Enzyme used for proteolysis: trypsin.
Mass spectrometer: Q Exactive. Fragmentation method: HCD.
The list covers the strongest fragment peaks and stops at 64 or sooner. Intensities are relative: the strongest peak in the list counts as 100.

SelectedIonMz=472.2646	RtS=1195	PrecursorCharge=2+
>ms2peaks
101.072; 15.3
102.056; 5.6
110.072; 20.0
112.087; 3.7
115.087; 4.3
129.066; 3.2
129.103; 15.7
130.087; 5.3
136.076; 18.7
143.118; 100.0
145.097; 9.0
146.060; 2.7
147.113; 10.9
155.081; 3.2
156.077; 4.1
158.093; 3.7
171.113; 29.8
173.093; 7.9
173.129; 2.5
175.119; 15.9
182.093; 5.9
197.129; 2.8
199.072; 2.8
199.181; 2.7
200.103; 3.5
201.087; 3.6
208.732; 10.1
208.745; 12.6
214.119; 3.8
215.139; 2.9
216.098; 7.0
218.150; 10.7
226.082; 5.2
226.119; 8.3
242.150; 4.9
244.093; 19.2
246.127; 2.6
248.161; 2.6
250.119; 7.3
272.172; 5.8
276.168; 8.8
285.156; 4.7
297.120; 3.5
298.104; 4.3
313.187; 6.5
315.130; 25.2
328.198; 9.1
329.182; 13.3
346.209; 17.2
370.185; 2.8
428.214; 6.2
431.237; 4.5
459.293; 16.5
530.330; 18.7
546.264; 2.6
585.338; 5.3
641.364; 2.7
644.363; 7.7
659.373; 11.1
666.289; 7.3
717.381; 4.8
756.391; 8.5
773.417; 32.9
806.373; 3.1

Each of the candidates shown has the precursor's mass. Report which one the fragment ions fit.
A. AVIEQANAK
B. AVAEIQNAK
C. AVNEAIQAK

Answer: C

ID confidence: 0.99
Ions assigned:
m/z 143.118: a2
m/z 773.417: y7
m/z 171.113: b2
m/z 315.130: internal NEA
m/z 244.093: internal NE
m/z 530.330: y5
m/z 346.209: y3
m/z 459.293: y4
m/z 129.103: y1-18
m/z 101.072: Imm-Q
m/z 329.182: y3-17
m/z 659.373: y6
m/z 147.113: y1
m/z 218.150: y2
m/z 328.198: y3-18
m/z 756.391: y7-17
m/z 173.093: internal EA-28
m/z 216.098: internal NE-28
m/z 313.187: internal AIQ
m/z 428.214: internal NEAI
m/z 102.056: Imm-E
m/z 130.087: y1-17
m/z 226.082: internal NE-18
m/z 242.150: internal IQ
m/z 285.156: b3
m/z 214.119: internal VN
m/z 201.087: internal EA
m/z 200.103: internal QA
m/z 297.120: internal NEA-18
m/z 641.364: y6-18